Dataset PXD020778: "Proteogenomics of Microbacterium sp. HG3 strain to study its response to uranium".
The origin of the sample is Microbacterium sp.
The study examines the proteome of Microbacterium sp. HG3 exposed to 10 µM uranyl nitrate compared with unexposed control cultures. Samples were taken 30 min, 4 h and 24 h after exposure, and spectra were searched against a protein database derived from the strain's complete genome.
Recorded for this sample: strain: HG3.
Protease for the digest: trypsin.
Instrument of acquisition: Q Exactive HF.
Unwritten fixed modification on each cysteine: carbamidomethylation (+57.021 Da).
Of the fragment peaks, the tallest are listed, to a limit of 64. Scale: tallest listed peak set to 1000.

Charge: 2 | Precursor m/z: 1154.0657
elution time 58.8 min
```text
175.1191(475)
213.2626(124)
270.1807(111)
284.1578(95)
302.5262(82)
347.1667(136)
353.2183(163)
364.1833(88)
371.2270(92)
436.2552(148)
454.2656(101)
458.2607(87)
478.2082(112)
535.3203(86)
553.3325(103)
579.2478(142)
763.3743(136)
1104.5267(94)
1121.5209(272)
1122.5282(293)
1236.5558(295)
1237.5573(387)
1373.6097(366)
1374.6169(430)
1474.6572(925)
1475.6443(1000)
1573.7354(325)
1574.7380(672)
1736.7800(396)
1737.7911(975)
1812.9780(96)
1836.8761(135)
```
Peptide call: LGVTTVYVTHDQTEALTMGDR (99%)
Mods: none | Formula: C98H159N27O35S | Theoretical neutral mass: 2306.1213 Da | Mass error: -1.9 ppm | Intensity explained: 60% | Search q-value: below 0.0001 | Neutral mass: 2306.117 Da
Matched peaks: 175.1191 [y1], 270.1807 [b3], 347.1667 [y3], 353.2183 [b4-18], 364.1833 [internal TVY], 371.2270 [b4], 454.2656 [b5-18], 478.2082 [y4], 553.3325 [b6-18], 579.2478 [y5], 763.3743 [y7], 1121.5209 [y10], 1122.5282 [y10 iso1], 1236.5558 [y11], 1237.5573 [y11 iso1], 1373.6097 [y12], 1374.6169 [y12 iso1], 1474.6572 [y13], 1573.7354 [y14], 1736.7800 [y15]